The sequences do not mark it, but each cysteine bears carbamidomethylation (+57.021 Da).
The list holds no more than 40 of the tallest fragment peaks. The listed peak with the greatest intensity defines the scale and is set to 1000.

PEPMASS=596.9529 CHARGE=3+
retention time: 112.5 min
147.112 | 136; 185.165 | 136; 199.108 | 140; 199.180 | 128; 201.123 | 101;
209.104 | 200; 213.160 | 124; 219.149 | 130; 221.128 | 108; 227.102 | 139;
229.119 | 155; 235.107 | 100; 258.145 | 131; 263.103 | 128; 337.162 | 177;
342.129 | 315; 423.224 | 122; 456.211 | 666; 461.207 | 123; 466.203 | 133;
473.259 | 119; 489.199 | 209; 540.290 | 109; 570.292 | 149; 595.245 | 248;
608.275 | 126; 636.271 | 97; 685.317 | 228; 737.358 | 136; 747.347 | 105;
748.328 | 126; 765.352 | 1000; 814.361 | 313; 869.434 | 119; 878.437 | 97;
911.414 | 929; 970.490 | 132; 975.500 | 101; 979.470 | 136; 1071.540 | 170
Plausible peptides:
  AHQEELGIPEDFFEK - very high
Mods: none | Chemical formula: C81H117N19O27 | Cleavages seen: 11 of 14 | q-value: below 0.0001 | Protein: Lon protease 2 (lon2, Q6MGP8) | Order not fixed by the main ion series: A1-H2, L6-G7, F13-E14
Ions assigned:
mz,ion
147.112,y1
199.108,internal PE-28
209.104,b2
227.102,internal PE
235.107,internal DF-28
258.145,y2-18
263.103,internal DF
337.162,b3
342.129,internal PED
423.224,y3
456.211,y7(2+)
466.203,b4
489.199,internal PEDF
570.292,y4
595.245,b5
636.271,internal PEDFF
685.317,y5
737.358,a7
747.347,b7-18
748.328,b7-17
765.352,b7
814.361,y6
878.437,b8
911.414,y7

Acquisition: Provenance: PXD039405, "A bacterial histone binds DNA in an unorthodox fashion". Conditions of this sample: organism: Bdellovibrio bacteriovorus; material: cells; extract: whole cell extract; method: Q Exactive, HCD, 120 min gradient. Digestion of the proteins employed trypsin. Fragmentation was done with HCD.